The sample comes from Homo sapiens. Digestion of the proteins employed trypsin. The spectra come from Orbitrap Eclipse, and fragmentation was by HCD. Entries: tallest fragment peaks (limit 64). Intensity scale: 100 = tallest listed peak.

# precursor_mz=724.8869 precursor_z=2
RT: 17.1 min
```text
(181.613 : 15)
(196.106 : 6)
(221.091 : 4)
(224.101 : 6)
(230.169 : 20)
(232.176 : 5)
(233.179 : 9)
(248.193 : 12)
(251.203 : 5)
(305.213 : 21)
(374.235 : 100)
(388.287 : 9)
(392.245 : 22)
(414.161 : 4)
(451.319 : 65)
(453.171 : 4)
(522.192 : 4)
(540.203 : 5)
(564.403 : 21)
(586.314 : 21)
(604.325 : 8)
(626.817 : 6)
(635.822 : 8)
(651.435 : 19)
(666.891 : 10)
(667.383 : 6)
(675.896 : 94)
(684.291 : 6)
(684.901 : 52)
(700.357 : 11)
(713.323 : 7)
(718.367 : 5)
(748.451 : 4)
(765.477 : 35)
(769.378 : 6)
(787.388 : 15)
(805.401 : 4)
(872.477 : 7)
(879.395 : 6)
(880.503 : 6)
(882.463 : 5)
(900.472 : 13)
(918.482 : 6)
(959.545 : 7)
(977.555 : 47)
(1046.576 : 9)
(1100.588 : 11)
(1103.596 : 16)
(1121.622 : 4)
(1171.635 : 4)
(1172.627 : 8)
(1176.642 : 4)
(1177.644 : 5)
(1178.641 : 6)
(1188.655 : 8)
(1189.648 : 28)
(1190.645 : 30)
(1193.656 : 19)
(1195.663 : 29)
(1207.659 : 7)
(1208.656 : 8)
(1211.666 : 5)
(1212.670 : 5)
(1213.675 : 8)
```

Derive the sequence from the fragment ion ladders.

The neutral mass is 1447.759 Da for the 2+ precursor at m/z 724.8869.

In the y series, reading runs from the C-terminus and begins at water plus a proton (19.018):
y1 451.319: +432.301 = K(+304.21)
y2 564.403: +113.084 = L/I
y3 651.435: +87.032 = S
y4 765.477: +114.042 = N
y5 880.503: +115.026 = D
y6 977.555: +97.052 = P
From: last y ion; to: whole peptide (MH+); difference: 471.21 = S(+79.97) with the terminal +304.21

The spectrum is assigned to (tmtpro)-S(ph)PDNSIK(tmtpro), calculated mass 1447.757 Da. The steps do not tell L from I, so the letters chosen there are not shown by the ladders.

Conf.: firm
Marked peaks:
305.213: intact tag
374.235: y4-H2O(2+)
414.161: int PDNS
451.319: y1
564.403: y2
586.314: b3-H3PO4
651.435: y3
675.896: p-H3PO4(2+)
684.291: b3
700.357: b4-H3PO4
748.451: y4-NH3
765.477: y4
787.388: b5-H3PO4
880.503: y5
900.472: b6-H3PO4
959.545: y6-H2O
977.555: y6